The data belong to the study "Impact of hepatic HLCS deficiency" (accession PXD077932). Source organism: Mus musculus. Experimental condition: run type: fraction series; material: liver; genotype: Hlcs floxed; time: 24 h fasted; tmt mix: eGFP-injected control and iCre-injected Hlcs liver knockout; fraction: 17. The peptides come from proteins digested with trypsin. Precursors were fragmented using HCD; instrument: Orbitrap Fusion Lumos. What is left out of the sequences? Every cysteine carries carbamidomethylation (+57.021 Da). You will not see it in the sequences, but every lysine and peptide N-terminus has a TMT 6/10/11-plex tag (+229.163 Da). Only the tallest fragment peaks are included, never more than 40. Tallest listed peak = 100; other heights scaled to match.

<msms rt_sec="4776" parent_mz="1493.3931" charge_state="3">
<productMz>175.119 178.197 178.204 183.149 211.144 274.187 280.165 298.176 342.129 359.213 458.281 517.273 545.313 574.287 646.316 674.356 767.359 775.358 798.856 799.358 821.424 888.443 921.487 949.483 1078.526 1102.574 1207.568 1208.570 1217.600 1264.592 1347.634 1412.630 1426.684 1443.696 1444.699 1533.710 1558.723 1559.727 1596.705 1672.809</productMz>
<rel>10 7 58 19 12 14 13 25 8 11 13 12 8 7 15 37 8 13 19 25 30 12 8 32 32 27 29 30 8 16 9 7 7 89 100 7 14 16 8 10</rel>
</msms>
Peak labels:
| m/z | ion |
|---|---|
| 175.12 | y1 +R |
| 274.19 | y2 +V |
| 517.27 | y4 +NE |
| 646.32 | y5 +E |
| 775.36 | y6 +E |
| 888.44 | y7 +L |
| 1102.57 | y9 +TL |
| 1217.60 | y10 +D |
| 1443.70 | y12 +PE |
| 1558.72 | y13 +D |
| 359.21 | b1 +E |
| 458.28 | b2 +V |
| 545.31 | b3 +S |
| 674.36 | b4 +E |
| 821.42 | b5 +F |
| 949.48 | b6 +Q |
| 1078.53 | b7 +E |
| 1207.57 | b8 +E |
| 1264.59 | b9 +G |
| 1596.71 | b12 +M[+15.9949]NA |
| 1347.63 | b10-CH4SO |
| 921.49 | a6 |
| 183.15 | int. LP-CO |
| 211.14 | int. LP |
| 280.17 | int. PLS-H2O |
| 298.18 | int. PLS |
| 342.13 | int. DPE |
| 574.29 | int. PISFE |
| 1208.57 | b8 iso1 |
| 1444.70 | y12 iso1 |
| 1559.73 | y13 iso1 |
Peptide candidates: {"EVSEFQEEGM[+15.9949]NAINLPLSPISFELDPEDTLLEENEVR": 0.99}
Molecular formula: C192[13C]4H306N45[15N]O71S
Monoisotopic mass: 4477.1573 Da
Precursor error: +0.0 ppm
Share of listed intensity explained: 82%
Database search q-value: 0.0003
Protein: Alpha-parvin (Parva, Q9EPC1)
Location: 45-81
Protein's organism: Mus musculus
Precursor neutral mass: 4477.157 Da